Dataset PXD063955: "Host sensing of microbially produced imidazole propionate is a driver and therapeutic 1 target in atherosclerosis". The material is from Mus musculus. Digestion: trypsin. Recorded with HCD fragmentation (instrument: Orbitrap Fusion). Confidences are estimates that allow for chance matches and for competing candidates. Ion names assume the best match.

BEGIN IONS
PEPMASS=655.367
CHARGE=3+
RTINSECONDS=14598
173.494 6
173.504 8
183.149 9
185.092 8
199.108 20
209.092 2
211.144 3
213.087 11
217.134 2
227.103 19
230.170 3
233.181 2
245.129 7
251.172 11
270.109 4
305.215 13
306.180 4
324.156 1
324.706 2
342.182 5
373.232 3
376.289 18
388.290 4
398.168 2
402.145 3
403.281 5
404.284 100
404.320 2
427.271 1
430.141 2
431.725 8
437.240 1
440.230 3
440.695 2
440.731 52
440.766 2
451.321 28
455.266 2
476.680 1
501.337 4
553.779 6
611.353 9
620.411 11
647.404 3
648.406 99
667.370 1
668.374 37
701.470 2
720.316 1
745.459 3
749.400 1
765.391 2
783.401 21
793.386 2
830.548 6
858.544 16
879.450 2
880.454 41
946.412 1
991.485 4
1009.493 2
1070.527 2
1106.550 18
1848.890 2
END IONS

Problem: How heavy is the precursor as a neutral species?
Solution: 1963.079 Da, where the mass equals 3 times (m/z − 1.00728).

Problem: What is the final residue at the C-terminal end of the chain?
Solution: That is lysine (K).

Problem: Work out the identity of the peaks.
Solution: y1 +K(+304.21) at 451.321, y2 +C(+57.02) at 611.353, y2^2 at 306.180, y3 +G at 668.374, y4 +D at 783.401, y5 +P at 880.454, y5^2 at 440.731, y6 +E at 1009.493, y7 +P at 1106.550, y7^2 at 553.779, b1 +(+304.21)-V at 404.284, b2 +P at 501.337, b3 +F at 648.406, b4 +P at 745.459, b5 +I at 858.544, y4-H2O at 765.391, y5-H2O^2 at 431.725, y6-H2O at 991.485, a1 at 376.289, a3 at 620.411, a5 at 830.548, internal PI-CO at 183.149, internal PD-CO at 185.092, internal PE-CO at 199.108, internal PE-H2O at 209.092, internal PI at 211.144, internal PD at 213.087, internal PF-CO at 217.134, internal PE at 227.103, internal PF at 245.129, internal PDG at 270.109, internal PEP at 324.156, internal PFP at 342.182, internal PDGC(+57.02) at 430.141, internal PIPE at 437.240, internal PFPI at 455.266, intact tag at 305.215

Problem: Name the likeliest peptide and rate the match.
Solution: (+304.21)-VPFPIPEPDGC(+57.02)K(+304.21) (0.99)

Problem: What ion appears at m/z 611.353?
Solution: m/z 611.353 is identified as y2, representing the last 2 residues (CK), charge 1+.

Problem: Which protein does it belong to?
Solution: NPC intracellular cholesterol transporter 2 (Npc2, Q9Z0J0), residues 83 to 94.

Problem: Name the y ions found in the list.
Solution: y1, y2, y3, y4, y5, y6 and y7.